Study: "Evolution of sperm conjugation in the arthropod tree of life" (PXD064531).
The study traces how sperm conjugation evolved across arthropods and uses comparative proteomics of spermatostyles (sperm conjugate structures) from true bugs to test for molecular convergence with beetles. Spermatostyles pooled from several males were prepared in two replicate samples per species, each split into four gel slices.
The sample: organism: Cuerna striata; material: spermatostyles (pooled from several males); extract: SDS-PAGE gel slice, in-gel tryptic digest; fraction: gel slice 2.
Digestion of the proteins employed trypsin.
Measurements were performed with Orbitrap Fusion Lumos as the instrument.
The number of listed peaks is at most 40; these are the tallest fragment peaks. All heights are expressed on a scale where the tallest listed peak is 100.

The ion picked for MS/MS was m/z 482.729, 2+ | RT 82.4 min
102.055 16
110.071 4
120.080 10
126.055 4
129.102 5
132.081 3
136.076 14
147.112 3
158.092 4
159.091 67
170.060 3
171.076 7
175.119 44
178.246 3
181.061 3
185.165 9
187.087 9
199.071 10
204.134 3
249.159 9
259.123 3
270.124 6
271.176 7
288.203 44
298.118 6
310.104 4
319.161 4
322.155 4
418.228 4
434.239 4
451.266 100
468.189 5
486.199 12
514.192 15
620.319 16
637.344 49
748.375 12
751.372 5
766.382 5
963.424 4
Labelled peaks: 102.06 -> imm(E) | 136.08 -> imm(Y) | 158.09 -> y1-NH3 | 159.09 -> imm(W) | 171.08 -> a2 | 175.12 -> y1 | 181.06 -> b2-H2O | 199.07 -> b2 | 271.18 -> y2-NH3 | 288.20 -> y2 | 310.10 -> b3-H2O | 434.24 -> y3-NH3 | 451.27 -> y3 | 486.20 -> a4 | 514.19 -> b4 | 620.32 -> y4-NH3 | 637.34 -> y4 | 748.38 -> y5-H2O | 766.38 -> y5
Rank 1: [Gln->pyro-Glu]-QSEWYIR
ID confidence: 0.99
Mods: cyclisation to pyroglutamate on the N-terminus; Molecular formula: C45H61N11O13; Monoisotopic mass: 963.4450 Da; Intensity explained: 80%; Bond coverage: 5 of 6; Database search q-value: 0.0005; From protein: Uncharacterized protein (g.16097, A0A1B6G5A7); Protein positions: 123-129; Stretches of unproven order: Q1-S2